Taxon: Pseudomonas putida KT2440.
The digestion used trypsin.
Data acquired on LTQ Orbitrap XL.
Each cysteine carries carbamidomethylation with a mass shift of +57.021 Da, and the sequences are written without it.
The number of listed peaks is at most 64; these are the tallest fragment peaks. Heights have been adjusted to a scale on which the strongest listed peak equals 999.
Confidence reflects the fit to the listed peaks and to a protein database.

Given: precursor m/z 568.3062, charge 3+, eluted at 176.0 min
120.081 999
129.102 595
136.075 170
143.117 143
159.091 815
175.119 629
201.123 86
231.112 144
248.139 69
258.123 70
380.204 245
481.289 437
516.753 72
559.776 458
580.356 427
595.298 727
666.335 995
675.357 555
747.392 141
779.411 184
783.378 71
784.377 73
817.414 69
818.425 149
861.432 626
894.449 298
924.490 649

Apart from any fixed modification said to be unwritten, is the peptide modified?
Nope.

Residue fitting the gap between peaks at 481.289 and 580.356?
Gap 99.067: valine (V), residue mass 99.068.

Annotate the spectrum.
immonium F = 120.081, y5 = 666.335, immonium W = 159.091, y4 = 595.298, b8 = 924.490, y1 = 175.119, b4 = 481.289, b5 = 580.356, y7 = 894.449, internal-VT = 201.123

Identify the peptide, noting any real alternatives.
RPVQVTQDLASFWR (very high)

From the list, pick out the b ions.
b4, b5 and b8.

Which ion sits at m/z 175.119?
m/z 175.119 is labelled y1, which refers to the last residue (R), charge 1+.

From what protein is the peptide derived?
ATP-dependent helicase HrpB (hrpB, Q88DQ1), residues 792 to 805.

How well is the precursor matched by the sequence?
From the calculated m/z, 568.3056, an error of +1.0 ppm follows.